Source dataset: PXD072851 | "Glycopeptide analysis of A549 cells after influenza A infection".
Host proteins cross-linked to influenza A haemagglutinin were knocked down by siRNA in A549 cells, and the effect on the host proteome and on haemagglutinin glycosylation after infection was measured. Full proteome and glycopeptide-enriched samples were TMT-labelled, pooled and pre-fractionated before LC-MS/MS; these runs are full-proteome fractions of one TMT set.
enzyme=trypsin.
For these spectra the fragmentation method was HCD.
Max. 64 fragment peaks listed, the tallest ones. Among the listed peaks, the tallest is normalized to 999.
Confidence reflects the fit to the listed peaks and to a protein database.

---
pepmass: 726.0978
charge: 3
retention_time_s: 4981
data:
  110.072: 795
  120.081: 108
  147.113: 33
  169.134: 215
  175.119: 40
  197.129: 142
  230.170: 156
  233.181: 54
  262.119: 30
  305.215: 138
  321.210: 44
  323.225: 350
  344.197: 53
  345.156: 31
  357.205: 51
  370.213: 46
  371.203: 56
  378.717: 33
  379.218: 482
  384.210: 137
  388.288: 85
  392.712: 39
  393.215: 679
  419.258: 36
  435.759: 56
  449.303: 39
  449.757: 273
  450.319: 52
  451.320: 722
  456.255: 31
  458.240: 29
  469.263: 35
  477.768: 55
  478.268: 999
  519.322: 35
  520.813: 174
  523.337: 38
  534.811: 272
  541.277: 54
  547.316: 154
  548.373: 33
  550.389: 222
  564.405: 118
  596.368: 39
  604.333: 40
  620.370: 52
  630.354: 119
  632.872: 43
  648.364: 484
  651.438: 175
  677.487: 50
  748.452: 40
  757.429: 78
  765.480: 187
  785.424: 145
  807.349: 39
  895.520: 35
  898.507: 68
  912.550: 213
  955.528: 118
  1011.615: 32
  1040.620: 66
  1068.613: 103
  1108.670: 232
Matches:
* [TMTpro]-GGQTHLGLPVFNTVK[TMTpro] 99%
Modifications: a TMTpro tag on the N-terminus and a TMTpro tag on K15; Formula: C87[13C]14H164N22[15N]4O26; Theoretical neutral mass: 2175.2661 Da; Error: +2.5 ppm; Intensity explained: 76%; Backbone bonds with an ion: 13 of 14; Organism: Homo sapiens; Precursor neutral mass: 2175.272 Da; Order taken from the database: G1-G2
Fragment assignments:
* 451.320 = y1
* 550.389 = y2
* 651.438 = y3
* 765.480 = y4
* 912.550 = y5
* 1011.615 = y6
* 1108.670 = y7
* 419.258 = b2
* 547.316 = b3
* 648.364 = b4
* 785.424 = b5
* 393.215 = b5^2
* 898.507 = b6
* 449.757 = b6^2
* 955.528 = b7
* 478.268 = b7^2
* 1068.613 = b8
* 534.811 = b8^2
* 632.872 = b10^2
* 748.452 = y4-NH3
* 895.520 = y5-NH3
* 630.354 = b4-H2O
* 384.210 = b5-H2O^2
* 469.263 = b7-H2O^2
* 519.322 = a3
* 620.370 = a4
* 757.429 = a5
* 1040.620 = a8
* 169.134 = internal PV-CO
* 197.129 = internal PV
* 262.119 = internal FN
* 344.197 = internal PVF
* 458.240 = internal PVFN
* 110.072 = imm H
* 120.081 = imm F
* 305.215 = tag ion